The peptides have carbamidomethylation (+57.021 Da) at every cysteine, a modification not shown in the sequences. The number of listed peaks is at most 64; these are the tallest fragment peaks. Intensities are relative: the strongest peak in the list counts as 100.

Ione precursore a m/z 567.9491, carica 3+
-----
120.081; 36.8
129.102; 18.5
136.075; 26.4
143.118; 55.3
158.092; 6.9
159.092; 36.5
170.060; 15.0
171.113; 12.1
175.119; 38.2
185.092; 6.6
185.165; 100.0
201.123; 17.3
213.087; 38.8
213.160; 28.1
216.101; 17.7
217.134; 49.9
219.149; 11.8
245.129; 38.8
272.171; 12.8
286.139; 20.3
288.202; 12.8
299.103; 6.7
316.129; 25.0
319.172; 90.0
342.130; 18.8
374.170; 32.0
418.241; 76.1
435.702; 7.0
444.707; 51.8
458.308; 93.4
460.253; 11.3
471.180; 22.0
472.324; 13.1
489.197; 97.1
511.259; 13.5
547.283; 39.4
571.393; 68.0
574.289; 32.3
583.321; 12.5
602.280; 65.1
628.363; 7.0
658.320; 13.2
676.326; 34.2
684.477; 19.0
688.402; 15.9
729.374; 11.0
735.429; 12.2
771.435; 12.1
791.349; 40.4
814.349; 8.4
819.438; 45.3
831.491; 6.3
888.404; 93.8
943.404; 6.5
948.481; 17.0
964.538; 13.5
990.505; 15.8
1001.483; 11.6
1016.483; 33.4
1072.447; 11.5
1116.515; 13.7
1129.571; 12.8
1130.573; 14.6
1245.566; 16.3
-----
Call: LVPFEDLPDEEVGSR
Probability: 0.99
Modifications: none
Chemical formula: C75H116N18O27
Calculated monoisotopic mass: 1700.8257 Da
Intensity explained: 50%
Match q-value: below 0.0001
Organism: Escherichia coli
Peak annotations: immonium F at 120.08, y1-NH3 at 158.09, y1 at 175.12, a2 at 185.17, b2 at 213.16, internal EVG at 286.14, y3 at 319.17, internal PDE at 342.13, internal PFE at 374.17, y4 at 418.24, y8-H2O²⁺ at 435.70, y8²⁺ at 444.71, internal PFED at 489.20, y5 at 547.28, internal PFEDL at 602.28, y6-H2O at 658.32, y6 at 676.33, y7 at 791.35, y8 at 888.40, y9 at 1001.48, y10 at 1116.52, y11 at 1245.57
Apparently also in the isolation window: KGELTVDDSAIIGIIR (3+), giving y2 at 288.20, y4 at 458.31, y5 at 571.39, b6 at 628.36, y6 at 684.48, b10 at 1016.48, b11 at 1129.57

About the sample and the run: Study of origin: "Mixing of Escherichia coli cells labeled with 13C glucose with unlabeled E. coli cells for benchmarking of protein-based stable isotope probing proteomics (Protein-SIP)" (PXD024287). This one is from Escherichia coli. Benchmark for protein-based stable isotope probing (Protein-SIP) algorithms. Escherichia coli was grown to near-complete labeling on M9 glucose in which 1% or 10% of the glucose was single-carbon (13C2) or fully labeled (13C1-6) 13C glucose, in triplicate cultures. Labeled cells were then mixed with unlabeled cells at fixed ratios (50% to 99% unlabeled) to test quantification of partial labeling. Conditions of this sample: strain: K-12; material: cell pellet; medium: M9 minimal medium with glucose. Proteolytic enzyme: trypsin. The spectra come from Q Exactive Plus, and fragmentation was by HCD.